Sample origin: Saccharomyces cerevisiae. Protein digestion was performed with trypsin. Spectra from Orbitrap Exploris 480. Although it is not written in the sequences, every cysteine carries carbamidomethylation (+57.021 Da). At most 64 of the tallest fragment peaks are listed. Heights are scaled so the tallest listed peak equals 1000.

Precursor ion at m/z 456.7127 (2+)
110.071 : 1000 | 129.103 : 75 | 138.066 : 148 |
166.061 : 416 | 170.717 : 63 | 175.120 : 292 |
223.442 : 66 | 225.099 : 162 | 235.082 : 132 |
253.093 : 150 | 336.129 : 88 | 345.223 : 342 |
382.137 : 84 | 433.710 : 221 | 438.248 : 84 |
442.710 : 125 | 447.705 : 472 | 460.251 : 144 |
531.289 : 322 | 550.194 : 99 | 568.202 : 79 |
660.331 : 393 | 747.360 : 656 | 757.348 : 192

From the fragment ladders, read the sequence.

A neutral mass of 911.411 Da follows from the precursor at m/z 456.7127 with charge 2+.

y ladder as read from the C-terminus, with water plus a proton (19.018) as the base:
y1 175.120: +156.102 = R
y3 345.223: +170.103 = a gap that may be A + V, or G + L/I (this step gives no order)
y4 460.251: +115.028 = D
y5 531.289: +71.038 = A
y6 660.331: +129.042 = E
y7 747.360: +87.029 = S
MH+ - last y ion: 165.06 = H with the terminal +27.99

With a proton (1.007) as the starting point, the b ladder from the N-terminus reads:
b1 166.061: +165.054 = H with the terminal +27.99
b2 253.093: +87.032 = S
b3 382.137: +129.044 = E
b(n) 568.202: +186.065 = a gap that may be W, or A + D, or E + G (this step gives no order)
Last b -> MH+ - H2O (whole peptide): 326.21 = a gap that this step does not resolve

Partial sequence: [Formyl]-HSEAD{170.103}R.

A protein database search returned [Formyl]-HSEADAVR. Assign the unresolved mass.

AV weighs 170.106, for the gap of 170.103.
Its calculated mass is 911.410 Da, and the precursor gives 911.411.

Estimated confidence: 0.90
Ions assigned: 175.120 y1 | 345.223 y3 | 460.251 y4 | 531.289 y5 | 660.331 y6 | 747.360 y7 | 166.061 b1 | 253.093 b2 | 382.137 b3 | 568.202 b5 | 235.082 b2-18 | 550.194 b5-18 | 138.066 a1 | 225.099 a2 | 447.705 p-18^2 | 110.071 imm(H)